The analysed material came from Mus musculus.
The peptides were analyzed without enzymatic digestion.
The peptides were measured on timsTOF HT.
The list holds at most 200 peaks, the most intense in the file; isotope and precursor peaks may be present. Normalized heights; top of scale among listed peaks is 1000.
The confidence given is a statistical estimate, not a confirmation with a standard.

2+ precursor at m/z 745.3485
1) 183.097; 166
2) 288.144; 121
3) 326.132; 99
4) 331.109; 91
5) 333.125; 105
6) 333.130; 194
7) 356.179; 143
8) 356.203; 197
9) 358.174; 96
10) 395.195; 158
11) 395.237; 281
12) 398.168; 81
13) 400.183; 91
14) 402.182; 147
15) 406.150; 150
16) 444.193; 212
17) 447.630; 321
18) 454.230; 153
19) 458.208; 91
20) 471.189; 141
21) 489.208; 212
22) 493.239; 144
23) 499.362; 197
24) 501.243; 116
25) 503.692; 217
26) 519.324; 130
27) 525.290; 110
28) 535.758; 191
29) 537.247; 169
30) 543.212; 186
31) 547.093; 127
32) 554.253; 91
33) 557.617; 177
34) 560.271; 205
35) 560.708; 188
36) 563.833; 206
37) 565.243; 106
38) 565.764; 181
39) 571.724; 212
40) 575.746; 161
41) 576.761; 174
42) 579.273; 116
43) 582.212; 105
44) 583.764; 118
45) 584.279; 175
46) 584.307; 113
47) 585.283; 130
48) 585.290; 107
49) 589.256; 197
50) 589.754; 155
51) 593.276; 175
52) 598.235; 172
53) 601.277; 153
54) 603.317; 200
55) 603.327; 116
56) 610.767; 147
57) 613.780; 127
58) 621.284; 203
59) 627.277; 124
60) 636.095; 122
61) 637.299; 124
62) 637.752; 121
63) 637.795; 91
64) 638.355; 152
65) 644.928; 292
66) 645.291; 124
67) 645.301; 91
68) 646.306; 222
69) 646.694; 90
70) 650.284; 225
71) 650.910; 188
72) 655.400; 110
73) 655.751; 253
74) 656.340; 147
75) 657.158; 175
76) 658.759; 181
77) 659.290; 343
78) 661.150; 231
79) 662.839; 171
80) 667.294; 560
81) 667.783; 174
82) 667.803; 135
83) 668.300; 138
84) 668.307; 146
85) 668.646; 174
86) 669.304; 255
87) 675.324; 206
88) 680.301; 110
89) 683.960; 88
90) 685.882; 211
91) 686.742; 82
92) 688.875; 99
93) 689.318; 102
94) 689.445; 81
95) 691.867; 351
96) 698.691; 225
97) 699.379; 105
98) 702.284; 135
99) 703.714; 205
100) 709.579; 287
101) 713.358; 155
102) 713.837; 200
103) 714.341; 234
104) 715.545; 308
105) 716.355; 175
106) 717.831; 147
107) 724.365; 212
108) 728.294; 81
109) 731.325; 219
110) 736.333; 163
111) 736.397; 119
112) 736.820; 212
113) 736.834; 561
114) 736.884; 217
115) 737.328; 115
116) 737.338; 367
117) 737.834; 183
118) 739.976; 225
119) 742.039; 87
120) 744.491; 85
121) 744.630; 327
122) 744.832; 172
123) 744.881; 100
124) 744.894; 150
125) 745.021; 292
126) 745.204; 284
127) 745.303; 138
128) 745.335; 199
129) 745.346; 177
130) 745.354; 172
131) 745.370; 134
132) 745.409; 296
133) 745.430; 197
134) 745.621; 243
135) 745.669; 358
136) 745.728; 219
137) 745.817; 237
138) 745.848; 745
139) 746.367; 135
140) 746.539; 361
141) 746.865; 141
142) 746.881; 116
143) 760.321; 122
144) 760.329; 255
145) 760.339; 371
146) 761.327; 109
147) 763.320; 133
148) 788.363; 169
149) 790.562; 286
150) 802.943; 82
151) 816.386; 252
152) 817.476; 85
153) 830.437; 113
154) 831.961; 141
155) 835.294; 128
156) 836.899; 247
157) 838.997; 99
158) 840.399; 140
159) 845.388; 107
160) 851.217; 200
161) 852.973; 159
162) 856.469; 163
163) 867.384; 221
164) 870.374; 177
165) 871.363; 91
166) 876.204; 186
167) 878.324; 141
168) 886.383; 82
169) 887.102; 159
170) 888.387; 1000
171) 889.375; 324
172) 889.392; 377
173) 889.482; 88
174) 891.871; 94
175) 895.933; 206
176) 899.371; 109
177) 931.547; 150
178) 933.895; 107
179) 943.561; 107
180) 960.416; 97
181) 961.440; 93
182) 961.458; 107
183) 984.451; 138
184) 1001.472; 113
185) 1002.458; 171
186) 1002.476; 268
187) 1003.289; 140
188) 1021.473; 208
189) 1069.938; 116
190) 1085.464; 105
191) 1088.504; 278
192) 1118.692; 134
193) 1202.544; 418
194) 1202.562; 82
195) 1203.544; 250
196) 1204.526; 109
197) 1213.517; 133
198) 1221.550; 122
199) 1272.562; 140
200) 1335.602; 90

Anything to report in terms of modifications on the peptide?
None.

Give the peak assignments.
| m/z | ion |
|---|---|
| 326.132 | y3 |
| 333.125 | int(MNS) |
| 402.182 | b4 |
| 471.189 | y4-H2O |
| 489.208 | b5 |
| 501.243 | b9 2+ |
| 645.301 | y5 |
| 667.294 | y11 2+ |
| 736.333 | precursor-H2O 2+ |
| 736.834 | precursor-NH3 2+ |
| 737.338 | precursor-NH3 2+ M+1 |
| 737.834 | precursor-NH3 2+ M+2 |
| 745.346 | precursor 2+ |
| 760.329 | y6 |
| 761.327 | y6 M+1 |
| 845.388 | b8 |
| 870.374 | y7-H2O |
| 871.363 | y7-NH3 |
| 888.387 | y7 |
| 889.392 | y7 M+1 |
| 984.451 | b9-NH3 |
| 1088.504 | y9 |
| 1202.544 | y10 |
| 1203.544 | y10 M+1 |

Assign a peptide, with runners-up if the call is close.
GVMNSLQDRYGSY (confidence 99%)